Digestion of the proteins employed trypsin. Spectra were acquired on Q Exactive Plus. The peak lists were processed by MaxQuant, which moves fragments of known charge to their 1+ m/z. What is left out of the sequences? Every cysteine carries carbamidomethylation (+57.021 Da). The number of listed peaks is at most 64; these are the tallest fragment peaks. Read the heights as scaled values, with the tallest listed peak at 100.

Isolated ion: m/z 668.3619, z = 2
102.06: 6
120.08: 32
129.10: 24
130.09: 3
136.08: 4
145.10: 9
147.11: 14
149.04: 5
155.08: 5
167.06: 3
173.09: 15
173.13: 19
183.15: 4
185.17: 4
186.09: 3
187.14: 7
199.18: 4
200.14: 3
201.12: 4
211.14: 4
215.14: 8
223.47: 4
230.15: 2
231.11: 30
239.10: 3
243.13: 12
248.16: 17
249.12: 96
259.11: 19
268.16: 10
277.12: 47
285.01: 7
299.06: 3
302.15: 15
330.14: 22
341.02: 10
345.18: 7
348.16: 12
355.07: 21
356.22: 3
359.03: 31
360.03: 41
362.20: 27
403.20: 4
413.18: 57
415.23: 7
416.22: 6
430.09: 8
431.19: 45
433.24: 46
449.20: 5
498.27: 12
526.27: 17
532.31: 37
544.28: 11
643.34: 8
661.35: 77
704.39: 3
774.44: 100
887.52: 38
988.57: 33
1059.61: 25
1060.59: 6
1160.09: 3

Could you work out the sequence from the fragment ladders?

Precursor record: m/z 668.3619 | charge 2+ | neutral mass 1334.709 Da.

y ions in order from the C-terminus, measured from water plus a proton (19.018):
y1 147.11: +128.09 = K
y2 248.16: +101.05 = T
y3 362.20: +114.04 = N
y4 433.24: +71.04 = A
y5 532.31: +99.07 = V
y6 661.35: +129.04 = E
y7 774.44: +113.09 = L/I
y8 887.52: +113.08 = L/I
y9 988.57: +101.05 = T
y10 1059.61: +71.04 = A
The last y ion falls 276.11 short of MH+, which corresponds to possibly E + F (order not shown)

Take a proton (1.007) as the start and read the b series from the N-terminus:
b2 277.12: +276.11 = possibly E + F (order not shown)
b3 348.16: +71.04 = A
b4 449.20: +101.04 = T

What the steps support is [gap 276.11]ATLLEVANTK; they leave the rest open. Each L may be isoleucine.

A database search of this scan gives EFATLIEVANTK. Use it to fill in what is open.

- EF: calculated 276.111, observed 276.11
Total: 1334.708 Da calculated, 1334.709 Da from the precursor.

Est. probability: 99%
Ions assigned: 102.06 = a1; 120.08 = imm(F); 129.10 = y1-H2O; 130.09 = y1-NH3; 145.10 = int. AT-CO; 147.11 = y1; 155.08 = int. AT-H2O; 173.09 = int. AT; 187.14 = int. TL-CO; 215.14 = int. TL; 230.15 = y2-H2O; 243.13 = int. IE; 248.16 = y2; 249.12 = a2; 259.11 = b2-H2O; 277.12 = b2; 330.14 = b3-H2O; 345.18 = y3-NH3; 348.16 = b3; 356.22 = int. LIE; 362.20 = y3; 415.23 = y4-H2O; 416.22 = y4-NH3; 431.19 = b4-H2O; 433.24 = y4; 449.20 = b4; 532.31 = y5; 544.28 = b5-H2O; 643.34 = y6-H2O; 661.35 = y6; 774.44 = y7; 887.52 = y8; 988.57 = y9; 1059.61 = y10